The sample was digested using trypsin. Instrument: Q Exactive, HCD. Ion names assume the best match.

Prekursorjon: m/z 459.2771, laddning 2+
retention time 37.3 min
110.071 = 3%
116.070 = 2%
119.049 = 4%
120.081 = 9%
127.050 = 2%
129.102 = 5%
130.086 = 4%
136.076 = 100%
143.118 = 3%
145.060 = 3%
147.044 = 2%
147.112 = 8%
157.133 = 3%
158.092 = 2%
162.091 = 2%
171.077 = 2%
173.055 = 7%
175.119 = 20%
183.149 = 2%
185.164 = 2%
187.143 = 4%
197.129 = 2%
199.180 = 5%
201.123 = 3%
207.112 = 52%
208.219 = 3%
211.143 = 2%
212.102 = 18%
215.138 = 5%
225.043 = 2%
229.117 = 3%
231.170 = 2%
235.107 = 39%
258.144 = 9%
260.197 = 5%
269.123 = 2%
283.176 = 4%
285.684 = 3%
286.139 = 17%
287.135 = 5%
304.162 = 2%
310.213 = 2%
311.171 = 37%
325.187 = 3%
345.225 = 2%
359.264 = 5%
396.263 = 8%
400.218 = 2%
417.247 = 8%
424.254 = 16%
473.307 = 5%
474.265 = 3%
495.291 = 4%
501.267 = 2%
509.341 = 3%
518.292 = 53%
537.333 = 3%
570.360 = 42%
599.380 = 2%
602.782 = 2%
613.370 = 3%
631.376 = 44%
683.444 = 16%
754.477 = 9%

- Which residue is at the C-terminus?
  Lysine (K).

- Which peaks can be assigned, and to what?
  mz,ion
129.102,y1-H2O+
130.086,y1-NH3+
136.076,imm(Y)
147.112,y1+
183.149,LP-CO internal
207.112,a2+
211.143,LP internal
212.102,PN internal
235.107,b2+
260.197,y2+
285.684,y5++
311.171,PNV internal
325.187,LPN internal
359.264,y3+
424.254,LPNV internal
473.307,y4+
570.360,y5+
683.444,y6+
754.477,y7+

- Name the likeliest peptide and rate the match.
    YALPNVIK 99%

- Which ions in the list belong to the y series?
  y1, y2, y3, y4, y5, y6 and y7.

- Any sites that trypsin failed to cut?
  Zero.

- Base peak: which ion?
  For m/z 136.076, the assignment is imm(Y): the immonium ion of tyrosine.